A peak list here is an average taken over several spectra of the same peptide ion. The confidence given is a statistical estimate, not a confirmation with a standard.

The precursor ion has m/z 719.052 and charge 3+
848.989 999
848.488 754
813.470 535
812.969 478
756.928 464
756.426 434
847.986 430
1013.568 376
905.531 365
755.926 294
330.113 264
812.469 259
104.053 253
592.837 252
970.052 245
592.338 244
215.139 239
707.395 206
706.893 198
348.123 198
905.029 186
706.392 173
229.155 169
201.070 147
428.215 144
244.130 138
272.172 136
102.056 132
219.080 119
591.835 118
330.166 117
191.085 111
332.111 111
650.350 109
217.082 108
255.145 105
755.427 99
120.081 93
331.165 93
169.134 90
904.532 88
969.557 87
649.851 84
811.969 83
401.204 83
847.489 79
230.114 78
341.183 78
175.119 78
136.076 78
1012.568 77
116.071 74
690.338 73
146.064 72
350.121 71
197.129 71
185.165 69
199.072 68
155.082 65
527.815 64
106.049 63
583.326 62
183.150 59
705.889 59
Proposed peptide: MSEIAIVLDEAERLN[Deamidated]VVPR - 0.99
Explained intensity: 72%
Bonds covered: 12 of 18
From protein: Biosynthetic arginine decarboxylase (speA, P21170)
Location: 200-218
Peak labels: 175.119 y1, 272.172 y2, 527.815 y9²⁺, 592.338 y10²⁺, 649.851 y11²⁺, 706.392 y12²⁺, 755.926 y13²⁺, 812.469 y14²⁺, 847.986 y15²⁺, 904.532 y16²⁺, 1012.568 y18²⁺, 219.080 b2, 348.123 b3, 255.145 y2-NH3, 583.326 y10-H2O²⁺, 201.070 b2-H2O, 330.113 b3-H2O, 191.085 a2, 330.166 int(SEI), 401.204 int(SEIA), 102.056 E immonium, 104.053 M immonium, 592.837 y10²⁺ 13C, 650.350 y11²⁺ 13C, 706.893 y12²⁺ 13C, 707.395 y12²⁺ 13C2, 756.426 y13²⁺ 13C, 756.928 y13²⁺ 13C2, 812.969 y14²⁺ 13C, 813.470 y14²⁺ 13C2, 848.488 y15²⁺ 13C, 848.989 y15²⁺ 13C2, 905.029 y16²⁺ 13C, 905.531 y16²⁺ 13C2

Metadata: The sample was taken from Escherichia coli. Peptide fragmentation: HCD.